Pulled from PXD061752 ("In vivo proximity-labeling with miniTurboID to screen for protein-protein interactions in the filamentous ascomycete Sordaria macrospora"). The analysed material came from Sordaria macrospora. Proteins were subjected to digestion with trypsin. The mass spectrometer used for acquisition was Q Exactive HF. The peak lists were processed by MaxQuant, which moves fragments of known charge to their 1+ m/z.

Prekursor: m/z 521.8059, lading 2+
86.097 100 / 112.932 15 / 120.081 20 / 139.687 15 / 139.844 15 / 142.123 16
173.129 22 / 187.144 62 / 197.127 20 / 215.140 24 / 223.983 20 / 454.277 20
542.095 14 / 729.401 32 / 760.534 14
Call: LTVFQLGHK, 0.90
Theoretical neutral mass: 1041.5971 Da; Mass error: +0.1 ppm; Organism: Sordaria macrospora; Neutral mass: 1041.597 Da; Residues the ladder does not order: L1-T2, F4-Q5, L6-K9
Fragment annotation:
86.097	immonium L/I
120.081	immonium F
187.144	a2
197.127	b2-H2O
215.140	b2
454.277	y4
729.401	y6